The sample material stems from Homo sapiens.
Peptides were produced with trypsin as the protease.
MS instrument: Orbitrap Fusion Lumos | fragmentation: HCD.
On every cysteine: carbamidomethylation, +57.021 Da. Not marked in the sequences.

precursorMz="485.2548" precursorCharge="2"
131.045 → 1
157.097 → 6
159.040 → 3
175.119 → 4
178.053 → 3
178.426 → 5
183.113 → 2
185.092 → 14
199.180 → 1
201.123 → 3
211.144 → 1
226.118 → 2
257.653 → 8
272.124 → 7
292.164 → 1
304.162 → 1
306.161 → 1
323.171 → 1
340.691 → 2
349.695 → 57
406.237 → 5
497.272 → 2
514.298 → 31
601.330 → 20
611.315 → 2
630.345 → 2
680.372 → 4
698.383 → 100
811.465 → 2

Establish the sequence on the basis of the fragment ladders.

The neutral mass is 968.495 Da for the 2+ precursor at m/z 485.2548.

y ions in order from the C-terminus, measured from water plus a proton (19.018):
y1 175.119: +156.101 = R
y2 304.162: +129.043 = E
y4 514.298: +210.136 = a gap consistent with L/I + P
y5 601.330: +87.032 = S
y6 698.383: +97.053 = P
y7 811.465: +113.082 = L/I
Interval from the last y ion to the full peptide (MH+): 158.04 = D with the terminal +43.01

b ladder, starting at 1.007 for a proton, read from the N-terminus:
b1 159.040: +158.033 = D with the terminal +43.01
b2 272.124: +113.084 = L/I

From these steps alone: (carb)-DLPS<210.136>ER. Read L as L or I.

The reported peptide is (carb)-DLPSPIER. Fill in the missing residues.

The gap of 210.136 is PI, calculated 210.137.
Total: 968.493 Da calculated, 968.495 Da from the precursor.

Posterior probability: 90%
Annotated peaks: [(175.12, "y1"), (304.16, "y2"), (514.30, "y4"), (257.65, "y4^2"), (601.33, "y5"), (698.38, "y6"), (349.70, "y6^2"), (811.47, "y7"), (406.24, "y7^2"), (159.04, "b1"), (272.12, "b2"), (497.27, "y4-NH3"), (292.16, "y5-H2O^2"), (680.37, "y6-H2O"), (340.69, "y6-H2O^2"), (131.05, "a1"), (157.10, "internal PS-CO"), (185.09, "internal PS"), (211.14, "internal LP")]